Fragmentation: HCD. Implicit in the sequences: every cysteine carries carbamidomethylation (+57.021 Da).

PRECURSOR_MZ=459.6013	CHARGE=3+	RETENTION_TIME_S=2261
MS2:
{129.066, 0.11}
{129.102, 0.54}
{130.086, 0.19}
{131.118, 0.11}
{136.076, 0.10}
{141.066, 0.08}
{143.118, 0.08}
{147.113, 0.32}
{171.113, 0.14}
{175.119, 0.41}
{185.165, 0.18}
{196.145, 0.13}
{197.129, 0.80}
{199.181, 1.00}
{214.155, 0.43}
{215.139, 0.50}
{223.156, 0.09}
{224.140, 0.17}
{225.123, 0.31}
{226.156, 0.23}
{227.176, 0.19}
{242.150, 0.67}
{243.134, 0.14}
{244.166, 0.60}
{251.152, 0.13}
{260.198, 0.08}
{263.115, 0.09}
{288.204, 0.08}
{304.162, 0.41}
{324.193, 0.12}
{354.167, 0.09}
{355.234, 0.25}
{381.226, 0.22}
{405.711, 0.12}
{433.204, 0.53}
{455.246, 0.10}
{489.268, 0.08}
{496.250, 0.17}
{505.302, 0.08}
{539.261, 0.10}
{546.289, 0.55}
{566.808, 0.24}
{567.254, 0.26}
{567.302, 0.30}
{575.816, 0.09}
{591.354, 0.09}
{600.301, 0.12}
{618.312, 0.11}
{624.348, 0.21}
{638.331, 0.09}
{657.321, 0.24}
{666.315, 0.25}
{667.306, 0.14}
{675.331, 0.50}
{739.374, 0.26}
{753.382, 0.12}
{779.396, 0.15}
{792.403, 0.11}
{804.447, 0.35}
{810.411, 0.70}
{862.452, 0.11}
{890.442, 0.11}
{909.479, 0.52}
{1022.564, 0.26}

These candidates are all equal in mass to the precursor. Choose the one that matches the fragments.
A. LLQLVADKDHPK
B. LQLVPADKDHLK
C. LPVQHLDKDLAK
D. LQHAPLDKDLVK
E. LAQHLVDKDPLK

The answer is LLQLVADKDHPK, option A. The b and y ion matches total 14 for A, 5 for B, 1 for C, 2 for D and 2 for E.

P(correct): 99%
Peak identities: 199.181 (a2), 810.411 (y7), 244.166 (y2), 129.102 (y1-H2O), 909.479 (y8), 304.162 (y5-NH3(2+)), 147.113 (y1), 567.302 (y10-NH3(2+)), 739.374 (y6), 1022.564 (y9), 355.234 (b3), 566.808 (y10-H2O(2+)), 226.156 (y2-H2O), 381.226 (y3), 624.348 (y5), 227.176 (b2), 130.086 (y1-NH3), 496.250 (y4), 405.711 (y7(2+)), 792.403 (y7-H2O), 455.246 (y8(2+)), 575.816 (y10(2+))